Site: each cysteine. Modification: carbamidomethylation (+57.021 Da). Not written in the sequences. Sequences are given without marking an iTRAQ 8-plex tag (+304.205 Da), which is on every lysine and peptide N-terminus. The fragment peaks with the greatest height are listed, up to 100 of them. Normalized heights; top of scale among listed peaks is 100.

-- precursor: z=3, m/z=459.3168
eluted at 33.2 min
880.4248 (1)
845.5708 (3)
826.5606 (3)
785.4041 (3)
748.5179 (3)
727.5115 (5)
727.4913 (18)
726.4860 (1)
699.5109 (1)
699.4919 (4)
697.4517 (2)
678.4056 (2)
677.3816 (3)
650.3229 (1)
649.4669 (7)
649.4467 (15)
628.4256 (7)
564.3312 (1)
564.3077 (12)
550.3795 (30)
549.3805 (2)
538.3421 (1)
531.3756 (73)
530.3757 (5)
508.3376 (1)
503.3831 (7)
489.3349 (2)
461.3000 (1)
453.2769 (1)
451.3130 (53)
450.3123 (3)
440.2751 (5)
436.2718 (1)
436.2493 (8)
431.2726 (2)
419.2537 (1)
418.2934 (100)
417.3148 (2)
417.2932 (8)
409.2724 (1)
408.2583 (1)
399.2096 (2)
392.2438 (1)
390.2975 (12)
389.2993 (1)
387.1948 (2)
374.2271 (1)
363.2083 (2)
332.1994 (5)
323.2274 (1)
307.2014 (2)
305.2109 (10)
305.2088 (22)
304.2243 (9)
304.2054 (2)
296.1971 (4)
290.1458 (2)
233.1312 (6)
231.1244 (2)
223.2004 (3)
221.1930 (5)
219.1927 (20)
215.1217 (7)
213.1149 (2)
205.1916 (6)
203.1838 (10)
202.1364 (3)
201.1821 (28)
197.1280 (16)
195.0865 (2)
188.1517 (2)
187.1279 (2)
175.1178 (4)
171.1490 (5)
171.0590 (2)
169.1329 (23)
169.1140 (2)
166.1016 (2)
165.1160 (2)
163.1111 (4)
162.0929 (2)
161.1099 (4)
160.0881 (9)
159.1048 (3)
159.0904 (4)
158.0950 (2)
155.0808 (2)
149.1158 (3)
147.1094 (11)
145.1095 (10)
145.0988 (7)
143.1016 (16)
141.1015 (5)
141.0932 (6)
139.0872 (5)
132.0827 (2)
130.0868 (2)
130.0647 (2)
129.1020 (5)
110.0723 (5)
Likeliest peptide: IIPVVVK (fairly confident, 95%); alternatively LLPVVVK (doubtful, 5%)
Elemental formula: C52[13C]14H118N14[15N]2O14; Precursor mass error: -10.0 ppm
Annotated peaks, assuming the first:
- 169.1329: int. PV-CO
- 197.1280: int. PV
- 305.2088: tag ion
- 390.2975: a1
- 418.2934: b1
- 451.3130: y1
- 503.3831: a2
- 531.3756: b2
- 550.3795: y2
- 628.4256: b3
- 649.4467: y3
- 727.4913: b4
- 748.5179: y4
- 826.5606: b5
- 845.5708: y5

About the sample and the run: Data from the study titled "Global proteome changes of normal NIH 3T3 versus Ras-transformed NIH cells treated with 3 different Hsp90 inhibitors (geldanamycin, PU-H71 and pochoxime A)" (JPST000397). The sample was sourced from Mus musculus. Recorded for this sample: material: cultured fibroblast cells; time: 24 h treatment; medium: DMEM with 10% fetal bovine serum; mixed in run: normal NIH-3T3 and Ras-transformed NIH-3T3 cells treated with vehicle (DMSO), geldanamycin, PU-H71 or pochoxime A. The proteins underwent trypsin digestion. The instrument was TripleTOF 5600.